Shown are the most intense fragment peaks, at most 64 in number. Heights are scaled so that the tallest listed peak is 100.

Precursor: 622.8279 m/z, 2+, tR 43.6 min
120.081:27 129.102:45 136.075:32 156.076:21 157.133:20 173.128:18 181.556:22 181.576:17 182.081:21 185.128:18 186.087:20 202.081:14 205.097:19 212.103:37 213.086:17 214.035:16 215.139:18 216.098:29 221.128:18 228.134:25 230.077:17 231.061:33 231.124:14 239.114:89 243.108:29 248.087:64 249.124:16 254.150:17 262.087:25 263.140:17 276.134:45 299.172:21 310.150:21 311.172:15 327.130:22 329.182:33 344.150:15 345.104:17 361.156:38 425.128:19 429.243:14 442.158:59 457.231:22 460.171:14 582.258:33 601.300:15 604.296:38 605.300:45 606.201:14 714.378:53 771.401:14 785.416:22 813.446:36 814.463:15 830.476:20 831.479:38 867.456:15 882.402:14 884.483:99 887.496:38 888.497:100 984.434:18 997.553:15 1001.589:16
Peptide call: NSGKVDIVAIND (prob. 0.99)
Formula: C52H89N15O20 | Monoisotopic mass: 1243.6408 Da | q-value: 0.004 | Taxon: Homo sapiens | Measured neutral mass: 1243.641 Da | Peptide ends: one end was not made by the enzyme | Order not fixed by the main ion series: N1-S2, G3-D6, N11-D12
Annotation: 202.081 -> b2; 230.077 -> y2-H2O; 231.061 -> y2-NH3; 248.087 -> y2; 299.172 -> internal AIN; 601.300 -> b6; 714.378 -> b7; 813.446 -> b8; 867.456 -> b9-NH3; 884.483 -> b9

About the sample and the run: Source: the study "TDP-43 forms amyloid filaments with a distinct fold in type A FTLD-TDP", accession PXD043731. The sample was prepared from Homo sapiens. The study determines cryo-EM structures of assembled TDP-43 filaments from prefrontal cortex of individuals with type A FTLD-TDP. Mass spectrometry of the sarkosyl-insoluble, pronase-treated filament fraction was used to identify post-translational modifications of assembled TDP-43. The two runs are STAGE-tip fractions of chymotryptic digests; there is no control group. The sample was digested using chymotrypsin. The instrument in this experiment was Orbitrap Eclipse; ions were fragmented by HCD.